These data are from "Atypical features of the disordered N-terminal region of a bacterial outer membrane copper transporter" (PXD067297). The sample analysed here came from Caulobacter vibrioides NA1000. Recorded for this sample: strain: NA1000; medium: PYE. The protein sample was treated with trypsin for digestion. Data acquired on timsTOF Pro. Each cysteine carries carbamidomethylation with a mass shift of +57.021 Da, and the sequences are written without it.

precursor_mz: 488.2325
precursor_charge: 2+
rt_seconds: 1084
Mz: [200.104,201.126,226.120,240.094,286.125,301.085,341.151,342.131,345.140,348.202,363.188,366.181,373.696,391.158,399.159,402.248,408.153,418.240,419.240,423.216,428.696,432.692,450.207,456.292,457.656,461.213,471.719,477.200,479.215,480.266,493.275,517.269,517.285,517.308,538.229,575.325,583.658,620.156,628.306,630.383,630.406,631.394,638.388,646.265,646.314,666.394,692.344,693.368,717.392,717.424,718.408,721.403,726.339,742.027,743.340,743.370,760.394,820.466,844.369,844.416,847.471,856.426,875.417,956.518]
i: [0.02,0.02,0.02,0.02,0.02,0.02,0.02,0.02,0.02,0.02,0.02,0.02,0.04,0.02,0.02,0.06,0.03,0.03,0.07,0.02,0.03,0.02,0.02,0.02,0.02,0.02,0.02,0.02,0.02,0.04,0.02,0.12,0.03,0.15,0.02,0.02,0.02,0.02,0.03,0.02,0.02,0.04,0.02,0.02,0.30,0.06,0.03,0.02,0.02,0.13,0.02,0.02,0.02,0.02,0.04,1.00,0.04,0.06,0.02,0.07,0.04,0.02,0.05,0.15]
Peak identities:
ion	m/z
int PED	342.13
y6-H2O^2+	363.19
y3	402.25
y4	517.27
y5-H2O	628.31
y5	646.31
y6-NH3	726.34
y6	743.37
y7	844.42
Match: MTPEDLNR
Certainty: 99%
Formula: C39H66N12O15S | Calculated monoisotopic mass: 974.4491 Da | Error: +1.3 ppm | Share of listed intensity explained: 48% | Protein: Efflux pump membrane transporter (acrB2, A0A0H3C4R5) | Location: 780-787 | Taxon: Caulobacter vibrioides | Observed mass: 974.450 Da | Stretches of unproven order: L6-R8